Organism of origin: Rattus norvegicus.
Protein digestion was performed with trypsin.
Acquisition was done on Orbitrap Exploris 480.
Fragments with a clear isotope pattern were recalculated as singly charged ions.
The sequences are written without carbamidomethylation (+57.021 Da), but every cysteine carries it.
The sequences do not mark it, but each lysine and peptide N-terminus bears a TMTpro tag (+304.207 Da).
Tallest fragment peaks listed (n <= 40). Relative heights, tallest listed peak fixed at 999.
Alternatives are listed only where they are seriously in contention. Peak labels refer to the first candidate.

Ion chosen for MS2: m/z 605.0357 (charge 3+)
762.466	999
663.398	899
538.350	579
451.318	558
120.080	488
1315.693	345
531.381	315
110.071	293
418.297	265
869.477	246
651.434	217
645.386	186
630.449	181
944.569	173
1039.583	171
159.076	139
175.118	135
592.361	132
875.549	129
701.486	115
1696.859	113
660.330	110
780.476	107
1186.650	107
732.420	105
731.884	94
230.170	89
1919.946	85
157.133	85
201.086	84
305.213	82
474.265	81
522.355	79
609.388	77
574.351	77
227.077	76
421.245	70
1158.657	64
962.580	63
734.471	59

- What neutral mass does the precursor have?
  First m/z − 1.00728, then × 3: 1812.085 Da.

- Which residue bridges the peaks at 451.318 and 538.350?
  The two peaks differ by 87.032; this matches serine (S), residue mass 87.032.

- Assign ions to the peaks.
  451.318 is y1, 538.350 is y2, 651.434 is y3, 780.476 is y4, 592.361 is b3, 663.398 is b4, 762.466 is b5, 875.549 is b6, 962.580 is b7, 574.351 is b3-H2O, 645.386 is b4-H2O, 944.569 is b7-H2O, 734.471 is a5, 159.076 is internal-SA, 201.086 is internal-AE, 305.213 is tag ion

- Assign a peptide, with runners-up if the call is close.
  {"SLSAVLSAELSK": 0.98}